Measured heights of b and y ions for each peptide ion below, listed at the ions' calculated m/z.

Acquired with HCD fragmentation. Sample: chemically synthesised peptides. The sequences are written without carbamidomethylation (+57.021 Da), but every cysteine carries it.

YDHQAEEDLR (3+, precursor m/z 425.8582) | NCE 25
175.119|18% (y1+)
202.119|2% (y3++)
208.582|1% (b3++)
266.640|1% (y4++)
272.611|7% (b4++)
279.098|3% (b2+)
288.203|100% (y2+)
308.130|6% (b5++)
331.161|1% (y5++)
366.680|1% (y6++)
372.651|12% (b6++)
403.230|43% (y3+)
416.156|12% (b3+)
437.172|3% (b7++)
494.686|4% (b8++)
499.239|9% (y8++)
532.273|65% (y4+)
544.215|15% (b4+)
556.752|38% (y9++)
615.252|28% (b5+)
661.315|24% (y5+)
732.352|10% (y6+)
744.295|14% (b6+)
860.411|8% (y7+)
873.337|2% (b7+)
988.364|1% (b8+)

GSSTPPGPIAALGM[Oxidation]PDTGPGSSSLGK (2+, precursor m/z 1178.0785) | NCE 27
145.061|1% (b2+)
147.113|1% (y1+)
204.134|3% (y2+)
317.218|1% (y3+)
333.140|1% (b4+)
404.250|2% (y4+)
430.193|2% (b5+)
491.282|2% (y5+)
527.246|1% (b6+)
578.314|1% (y6+)
584.267|3% (b7+)
635.336|1% (y7+)
681.320|1% (b8+)
732.389|4% (y8+)
789.410|5% (y9+)
794.404|3% (b9+)
865.441|3% (b10+)
886.448|1% (y19++)
890.458|6% (y10+)
914.959|1% (y20++)
936.479|3% (b11+)
963.485|1% (y21++)
1012.012|100% (y22++)
1049.563|5% (b12+)
1062.536|3% (y23++)
1102.537|15% (y12+)
1106.052|1% (y24++)
1106.584|2% (b13+)
1249.573|2% (y13+)
1253.620|5% (b14+)
1306.594|7% (y14+)
1419.678|3% (y15+)
1465.699|1% (b16+)
1490.716|3% (y16+)
1561.753|3% (y17+)
1566.747|1% (b17+)
1623.768|1% (b18+)
1771.890|2% (y19+)
1828.911|1% (y20+)
1925.964|3% (y21+)

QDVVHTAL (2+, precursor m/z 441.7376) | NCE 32
132.102|100% (y1+)
203.139|36% (y2+)
244.093|24% (b2+)
290.148|11% (b5++)
304.187|7% (y3+)
340.672|5% (b6++)
343.161|14% (b3+)
376.190|10% (b7++)
441.246|66% (y4+)
540.314|37% (y5+)
579.289|10% (b5+)
639.382|18% (y6+)
680.336|4% (b6+)
754.409|13% (y7+)

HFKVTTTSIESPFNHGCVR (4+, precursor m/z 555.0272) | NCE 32
175.119|13% (y1+)
274.187|2% (y2+)
285.135|20% (b2+)
307.176|2% (b5++)
314.653|16% (y5++)
329.492|3% (y8+++)
357.700|3% (b6++)
371.674|11% (y6++)
382.205|2% (b10+++)
408.224|3% (b7++)
411.215|7% (b11+++)
413.230|7% (b3+)
434.218|14% (y3+)
439.212|2% (y11+++)
445.208|10% (y7++)
451.740|5% (b8++)
491.239|58% (y4+)
493.735|100% (y8++)
508.282|4% (b9++)
512.298|9% (b4+)
537.251|83% (y9++)
572.803|2% (b10++)
601.772|63% (y10++)
613.346|9% (b5+)
616.320|10% (b11++)
628.298|38% (y5+)
644.991|2% (y17+++)
658.314|28% (y11++)
701.830|54% (y12++)
714.393|8% (b6+)
742.341|30% (y6+)
752.354|27% (y13++)
802.878|7% (y14++)
815.441|3% (b7+)
853.402|3% (y15++)
889.410|13% (y7+)
902.473|7% (b8+)
986.463|35% (y8+)
1073.495|16% (y9+)
1202.537|9% (y10+)

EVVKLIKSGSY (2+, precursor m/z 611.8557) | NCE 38
182.081|100% (y1+)
229.118|75% (b2+)
269.113|22% (y2+)
326.135|2% (y3+)
328.187|6% (b3+)
413.167|5% (y4+)
448.266|13% (y8++)
456.282|4% (b4+)
477.803|1% (b9++)
497.800|2% (y9++)
521.319|3% (b10++)
541.262|61% (y5+)
547.334|1% (y10++)
569.366|13% (b5+)
654.346|27% (y6+)
682.450|3% (b6+)
767.430|25% (y7+)
895.525|17% (y8+)
994.593|7% (y9+)

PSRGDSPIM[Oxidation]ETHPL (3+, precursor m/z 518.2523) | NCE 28
185.092|2% (b2+)
229.155|27% (y2+)
257.124|8% (b5++)
300.640|10% (b6++)
349.167|100% (b7++)
366.214|6% (y3+)
372.173|6% (y6++)
398.215|1% (b4+)
405.709|11% (b8++)
467.261|6% (y4+)
477.242|11% (y8++)
479.227|9% (b9++)
513.242|10% (b5+)
520.758|1% (y9++)
543.748|3% (b10++)
594.272|2% (b11++)
596.304|15% (y5+)
600.274|35% (b6+)
662.801|5% (b12++)
684.832|1% (y12++)
697.326|2% (b7+)
728.348|6% (y13++)
743.339|62% (y6+)
810.410|14% (b8+)
856.423|6% (y7+)
953.476|1% (y8+)
957.446|1% (b9+)
1040.508|1% (y9+)
1086.488|1% (b10+)
1187.536|1% (b11+)

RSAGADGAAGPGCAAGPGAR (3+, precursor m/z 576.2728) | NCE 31
175.119|6% (y1+)
200.619|3% (y4++)
229.130|7% (y5++)
300.167|3% (y7++)
303.178|3% (y3+)
308.146|6% (b7++)
343.664|22% (b8++)
379.183|14% (b9++)
380.182|7% (y8++)
400.230|23% (y4+)
407.694|9% (b10++)
443.236|3% (b5+)
456.220|4% (b11++)
457.219|79% (y10++)
484.731|6% (b12++)
485.730|52% (y11++)
521.248|8% (y12++)
528.289|68% (y6+)
558.263|15% (b6+)
564.746|8% (b13++)
599.326|49% (y7+)
615.284|33% (b7+)
686.322|69% (b8+)
757.359|65% (b9+)
759.357|31% (y8+)
814.380|100% (b10+)
816.378|38% (y9+)
913.431|47% (y10+)
968.454|10% (b12+)
970.452|24% (y11+)
1041.489|7% (y12+)

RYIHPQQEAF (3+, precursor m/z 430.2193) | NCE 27
166.086|73% (y1+)
237.123|5% (y2+)
398.217|24% (b6++)
433.256|6% (b3+)
462.246|45% (b7++)
526.767|100% (b8++)
562.286|33% (b9++)
570.315|63% (b4+)
795.426|11% (b6+)

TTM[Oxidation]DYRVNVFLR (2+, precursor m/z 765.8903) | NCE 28
175.119|13% (y1+)
288.203|3% (y2+)
435.271|3% (y3+)
452.280|3% (y7++)
533.811|100% (y8++)
591.325|4% (y9++)
747.451|3% (y6+)
1243.578|3% (b10+)
1356.662|4% (b11+)

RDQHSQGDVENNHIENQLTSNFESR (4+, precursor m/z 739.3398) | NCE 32
175.119|3% (y1+)
262.151|16% (y2+)
269.130|13% (b4++)
272.135|14% (b2+)
312.646|10% (b5++)
376.675|13% (b6++)
391.194|6% (y3+)
400.194|5% (b3+)
405.186|7% (b7++)
462.700|38% (b8++)
506.554|27% (b13+++)
512.234|11% (b9++)
537.253|16% (b4+)
538.262|13% (y4+)
544.249|9% (b14+++)
576.755|9% (b10++)
587.263|9% (b15+++)
624.285|9% (b5+)
625.277|28% (b16+++)
633.777|11% (b11++)
652.305|18% (y5+)
667.963|36% (b17+++)
690.798|33% (b12++)
739.337|100% (y6+)
739.341|100% (b19+++)
752.343|2% (b6+)
759.327|18% (b13++)
815.869|6% (b14++)
840.385|85% (y7+)
880.391|11% (b15++)
924.392|6% (b8+)
937.412|23% (b16++)
953.469|19% (y8+)
966.446|5% (y16++)
1001.442|39% (b17++)
1015.980|5% (y17++)
1057.984|2% (b18++)
1081.527|6% (y9+)
1102.004|9% (y19++)
1152.503|3% (b10+)
1195.570|13% (y10+)
1209.549|2% (y21++)
1324.613|22% (y11+)
1437.697|3% (y12+)

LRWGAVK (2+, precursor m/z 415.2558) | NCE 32
147.113|55% (y1+)
246.181|10% (y2+)
257.150|2% (b4++)
270.192|8% (b2+)
292.669|3% (b5++)
317.218|1% (y3+)
342.203|1% (b6++)
358.714|1% (y6++)
374.240|2% (y4+)
456.272|2% (b3+)
513.293|13% (b4+)
560.319|7% (y5+)
584.330|100% (b5+)
683.399|40% (b6+)
716.420|2% (y6+)

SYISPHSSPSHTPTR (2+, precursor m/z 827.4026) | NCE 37
251.103|55% (b2+)
364.187|25% (b3+)
373.219|27% (y3+)
553.771|59% (y10++)
602.297|26% (y11++)
795.411|55% (y7+)
882.443|53% (y8+)
969.475|100% (y9+)
1203.587|38% (y11+)
1290.619|23% (y12+)